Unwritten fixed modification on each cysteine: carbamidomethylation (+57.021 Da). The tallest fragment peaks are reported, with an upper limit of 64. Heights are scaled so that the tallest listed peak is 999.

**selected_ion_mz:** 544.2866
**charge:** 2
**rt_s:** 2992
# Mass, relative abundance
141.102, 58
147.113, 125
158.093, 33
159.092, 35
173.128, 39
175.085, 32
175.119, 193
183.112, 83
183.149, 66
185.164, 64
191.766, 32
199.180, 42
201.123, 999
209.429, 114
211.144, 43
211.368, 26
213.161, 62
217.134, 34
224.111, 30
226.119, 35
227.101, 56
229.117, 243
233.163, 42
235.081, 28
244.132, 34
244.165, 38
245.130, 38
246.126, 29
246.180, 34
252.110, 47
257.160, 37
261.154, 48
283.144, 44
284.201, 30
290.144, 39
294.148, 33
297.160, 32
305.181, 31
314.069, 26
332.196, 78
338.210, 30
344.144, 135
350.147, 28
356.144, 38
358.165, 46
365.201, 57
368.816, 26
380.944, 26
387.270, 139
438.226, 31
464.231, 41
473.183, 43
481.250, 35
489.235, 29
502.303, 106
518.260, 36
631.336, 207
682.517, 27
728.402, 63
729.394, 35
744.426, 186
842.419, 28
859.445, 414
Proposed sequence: DLDLEDIVR, almost certain, 99%
Precursor error: +2.7 ppm
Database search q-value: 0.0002
Protein match: Atrial natriuretic peptide receptor 3 (NPR3, P17342)
Organism: Homo sapiens
Neutral mass: 1086.559 Da
Order not shown by the fragments: D1-L2, I7-V8
Fragment ions: 175.119 -> y1, 387.270 -> y3, 502.303 -> y4, 631.336 -> y5, 744.426 -> y6, 859.445 -> y7, 229.117 -> b2, 344.144 -> b3, 158.093 -> y1-NH3, 257.160 -> y2-NH3, 842.419 -> y7-NH3, 201.123 -> a2, 185.164 -> internal IV-CO, 213.161 -> internal IV, 473.183 -> internal DLED

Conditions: The sample was prepared from Homo sapiens. Recorded for this sample: material: seminal plasma; clinical group: healthy normozoospermic fertile. For digestion, trypsin was used. The peptides were measured on Q Exactive HF.